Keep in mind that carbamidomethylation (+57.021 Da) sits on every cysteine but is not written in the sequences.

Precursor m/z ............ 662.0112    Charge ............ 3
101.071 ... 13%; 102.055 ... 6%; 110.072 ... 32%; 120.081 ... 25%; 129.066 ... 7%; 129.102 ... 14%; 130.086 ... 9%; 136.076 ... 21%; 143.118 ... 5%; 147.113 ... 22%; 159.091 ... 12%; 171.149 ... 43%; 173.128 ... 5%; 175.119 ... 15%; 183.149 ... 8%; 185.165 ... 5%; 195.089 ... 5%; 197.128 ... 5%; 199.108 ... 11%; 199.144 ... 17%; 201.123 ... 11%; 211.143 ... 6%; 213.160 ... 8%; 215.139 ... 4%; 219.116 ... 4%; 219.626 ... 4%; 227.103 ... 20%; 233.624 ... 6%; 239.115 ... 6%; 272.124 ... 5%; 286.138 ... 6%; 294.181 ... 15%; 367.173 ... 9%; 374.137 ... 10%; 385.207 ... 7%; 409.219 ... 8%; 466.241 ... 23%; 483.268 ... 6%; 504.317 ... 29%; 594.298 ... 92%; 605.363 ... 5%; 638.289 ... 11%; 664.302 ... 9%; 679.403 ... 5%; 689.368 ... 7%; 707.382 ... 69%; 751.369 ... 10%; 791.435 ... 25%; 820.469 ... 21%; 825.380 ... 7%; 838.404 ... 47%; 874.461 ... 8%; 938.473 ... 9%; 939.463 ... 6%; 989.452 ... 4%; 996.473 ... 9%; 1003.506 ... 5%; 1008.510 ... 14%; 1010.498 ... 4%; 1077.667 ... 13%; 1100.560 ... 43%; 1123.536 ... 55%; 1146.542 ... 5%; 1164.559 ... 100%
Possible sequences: {"HTQVQILPEM(ox)GETPLFK": "very strong"}
Precursor error: -0.9 ppm; Backbone bonds with an ion: 11 of 16; Protein match: Gelsolin (gsna, A0A8M9P366); Position in protein: 322-338; Precursor neutral mass: 1983.012 Da; Order taken from the database: H1-T2, P8-M10, G11-E12, P14-L15
Interpreted peaks: 147.113 y1; 294.181 y2; 504.317 y4; 605.363 y5; 791.435 y7; 1164.559 y10; 239.115 b2; 367.173 b3; 466.241 b4; 233.624 b4 2+; 594.298 b5; 707.382 b6; 820.469 b7; 129.102 y1-H2O; 130.086 y1-NH3; 874.461 y8-CH4SO; 1003.506 y9-CH4SO; 1100.560 y10-CH4SO; 1146.542 y10-H2O; 689.368 b6-H2O; 183.149 int(LP-CO); 199.108 int(TP); 211.143 int(LP); 227.103 int(PE); 374.137 int(PEM(ox)); 101.071 immonium Q; 102.055 immonium E; 110.072 immonium H; 120.081 immonium F

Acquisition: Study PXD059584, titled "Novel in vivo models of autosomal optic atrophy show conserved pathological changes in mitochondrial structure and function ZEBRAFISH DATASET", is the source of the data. The sample comes from Danio rerio. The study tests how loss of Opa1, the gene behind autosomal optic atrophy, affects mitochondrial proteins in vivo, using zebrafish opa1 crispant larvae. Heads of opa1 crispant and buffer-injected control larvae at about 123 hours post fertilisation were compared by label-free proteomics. Experimental condition: material: larval heads. Digestion of the proteins employed trypsin. Instrument used: Q Exactive. Charge deconvolution was applied to those fragments whose charge was readable.